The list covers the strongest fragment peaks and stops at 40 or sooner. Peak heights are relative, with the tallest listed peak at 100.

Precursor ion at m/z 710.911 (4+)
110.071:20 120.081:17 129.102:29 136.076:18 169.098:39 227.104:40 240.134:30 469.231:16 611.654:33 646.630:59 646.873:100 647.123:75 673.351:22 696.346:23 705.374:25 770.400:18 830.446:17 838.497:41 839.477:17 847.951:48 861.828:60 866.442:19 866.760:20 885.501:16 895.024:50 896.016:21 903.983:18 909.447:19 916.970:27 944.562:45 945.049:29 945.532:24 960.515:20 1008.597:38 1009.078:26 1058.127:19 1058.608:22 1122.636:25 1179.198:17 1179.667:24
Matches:
- VSAPELEVQVLEVSRPVEGIIVHRGK, very likely
Calculated mass: 2839.5920 Da
Intensity explained: 36%
Bond coverage: 9 of 25
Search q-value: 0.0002
Neutral mass: 2839.615 Da
Marked peaks:
110.071 20 immonium H
120.081 17 ?
129.102 29 y1-H2O
136.076 18 ?
169.098 39 b2-H2O
227.104 40 ?
240.134 30 b3-H2O
469.231 16 int PELE
611.654 33 ?
646.630 59 ?
646.873 100 ?
647.123 75 ?
673.351 22 ?
696.346 23 ?
705.374 25 ?
770.400 18 ?
830.446 17 ?
838.497 41 y15^2
839.477 17 ?
847.951 48 ?
861.828 60 y23^3
866.442 19 ?
866.760 20 ?
885.501 16 y24^3
895.024 50 y16^2
896.016 21 ?
903.983 18 ?
909.447 19 ?
916.970 27 ?
944.562 45 y17^2
945.049 29 ?
945.532 24 ?
960.515 20 ?
1008.597 38 y9
1009.078 26 ?
1058.127 19 y19^2
1058.608 22 ?
1122.636 25 y20^2
1179.198 17 y21^2
1179.667 24 ?

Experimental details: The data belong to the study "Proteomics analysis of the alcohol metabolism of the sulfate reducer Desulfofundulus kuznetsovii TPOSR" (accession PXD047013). The sample was taken from Desulfofundulus sp. TPOSR. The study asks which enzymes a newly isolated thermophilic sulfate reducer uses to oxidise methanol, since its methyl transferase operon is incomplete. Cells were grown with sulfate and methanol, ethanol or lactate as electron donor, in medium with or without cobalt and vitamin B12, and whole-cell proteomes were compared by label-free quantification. Conditions of this sample: strain: TPOSR (DSM 110707); genome: GCF_011393055.1; material: cells; treatment: lactate (20 mM) as electron donor; time: mid-exponential phase. The digest was prepared with trypsin. Mass spectrometer: Orbitrap Exploris 480. Fragmentation method: HCD.